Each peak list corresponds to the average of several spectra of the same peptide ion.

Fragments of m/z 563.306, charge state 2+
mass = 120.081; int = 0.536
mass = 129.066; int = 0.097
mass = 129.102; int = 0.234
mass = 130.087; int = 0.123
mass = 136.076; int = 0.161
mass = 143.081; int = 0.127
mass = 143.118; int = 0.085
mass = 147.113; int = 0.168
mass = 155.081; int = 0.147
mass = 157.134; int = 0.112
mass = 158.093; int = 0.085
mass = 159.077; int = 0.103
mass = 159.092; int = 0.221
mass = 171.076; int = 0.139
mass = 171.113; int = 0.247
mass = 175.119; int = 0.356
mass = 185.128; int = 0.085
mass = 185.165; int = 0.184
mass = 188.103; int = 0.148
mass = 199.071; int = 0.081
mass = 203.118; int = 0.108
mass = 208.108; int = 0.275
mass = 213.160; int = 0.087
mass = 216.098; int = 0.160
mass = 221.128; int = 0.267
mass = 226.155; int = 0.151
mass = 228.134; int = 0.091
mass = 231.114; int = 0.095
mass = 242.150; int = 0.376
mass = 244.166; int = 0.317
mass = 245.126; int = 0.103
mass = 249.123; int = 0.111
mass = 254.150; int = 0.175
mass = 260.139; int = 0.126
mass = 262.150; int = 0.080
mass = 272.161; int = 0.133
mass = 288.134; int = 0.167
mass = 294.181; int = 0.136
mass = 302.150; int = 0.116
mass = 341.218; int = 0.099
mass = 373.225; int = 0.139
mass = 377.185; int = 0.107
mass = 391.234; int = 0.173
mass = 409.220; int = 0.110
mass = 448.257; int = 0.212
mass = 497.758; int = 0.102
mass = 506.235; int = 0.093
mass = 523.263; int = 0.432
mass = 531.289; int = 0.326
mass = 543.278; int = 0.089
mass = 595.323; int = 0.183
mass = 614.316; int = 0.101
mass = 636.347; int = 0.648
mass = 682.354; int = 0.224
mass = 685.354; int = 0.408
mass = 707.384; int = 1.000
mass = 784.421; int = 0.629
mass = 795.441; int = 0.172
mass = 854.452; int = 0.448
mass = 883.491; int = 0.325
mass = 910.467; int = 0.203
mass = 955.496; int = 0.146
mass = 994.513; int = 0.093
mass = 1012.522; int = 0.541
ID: IGTFAINFSR (99%)
Elemental formula: C52H80N14O14 | Calculated monoisotopic mass: 1124.5978 Da | Share of listed intensity explained: 50% | Cleavages seen: 9 of 9
Annotated peaks:
mass = 120.081; int = 0.536; ann = imm(F)
mass = 129.066; int = 0.097; ann = ?
mass = 129.102; int = 0.234; ann = ?
mass = 130.087; int = 0.123; ann = ?
mass = 136.076; int = 0.161; ann = ?
mass = 143.081; int = 0.127; ann = ?
mass = 143.118; int = 0.085; ann = a2
mass = 147.113; int = 0.168; ann = ?
mass = 155.081; int = 0.147; ann = ?
mass = 157.134; int = 0.112; ann = int(AI-CO)
mass = 158.093; int = 0.085; ann = y1-NH3
mass = 159.077; int = 0.103; ann = int(GT)
mass = 159.092; int = 0.221; ann = ?
mass = 171.076; int = 0.139; ann = ?
mass = 171.113; int = 0.247; ann = b2
mass = 175.119; int = 0.356; ann = y1
mass = 185.128; int = 0.085; ann = int(AI)
mass = 185.165; int = 0.184; ann = ?
mass = 188.103; int = 0.148; ann = ?
mass = 199.071; int = 0.081; ann = ?
mass = 203.118; int = 0.108; ann = ?
mass = 208.108; int = 0.275; ann = ?
mass = 213.160; int = 0.087; ann = ?
mass = 216.098; int = 0.160; ann = ?
mass = 221.128; int = 0.267; ann = int(TF-CO)
mass = 226.155; int = 0.151; ann = ?
mass = 228.134; int = 0.091; ann = int(IN)
mass = 231.114; int = 0.095; ann = int(TF-H2O)
mass = 242.150; int = 0.376; ann = ?
mass = 244.166; int = 0.317; ann = a3
mass = 245.126; int = 0.103; ann = y2-NH3
mass = 249.123; int = 0.111; ann = int(TF)
mass = 254.150; int = 0.175; ann = b3-H2O
mass = 260.139; int = 0.126; ann = ?
mass = 262.150; int = 0.080; ann = y2
mass = 272.161; int = 0.133; ann = b3
mass = 288.134; int = 0.167; ann = ?
mass = 294.181; int = 0.136; ann = ?
mass = 302.150; int = 0.116; ann = ?
mass = 341.218; int = 0.099; ann = ?
mass = 373.225; int = 0.139; ann = ?
mass = 377.185; int = 0.107; ann = int(GTFA)
mass = 391.234; int = 0.173; ann = ?
mass = 409.220; int = 0.110; ann = y3
mass = 448.257; int = 0.212; ann = ?
mass = 497.758; int = 0.102; ann = y9-H2O^2
mass = 506.235; int = 0.093; ann = y4-NH3
mass = 523.263; int = 0.432; ann = y4
mass = 531.289; int = 0.326; ann = ?
mass = 543.278; int = 0.089; ann = ?
mass = 595.323; int = 0.183; ann = ?
mass = 614.316; int = 0.101; ann = ?
mass = 636.347; int = 0.648; ann = y5
mass = 682.354; int = 0.224; ann = ?
mass = 685.354; int = 0.408; ann = ?
mass = 707.384; int = 1.000; ann = y6
mass = 784.421; int = 0.629; ann = ?
mass = 795.441; int = 0.172; ann = ?
mass = 854.452; int = 0.448; ann = y7
mass = 883.491; int = 0.325; ann = ?
mass = 910.467; int = 0.203; ann = ?
mass = 955.496; int = 0.146; ann = y8
mass = 994.513; int = 0.093; ann = y9-H2O
mass = 1012.522; int = 0.541; ann = y9

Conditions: The analysed material came from Escherichia coli. How were the ions fragmented? By HCD.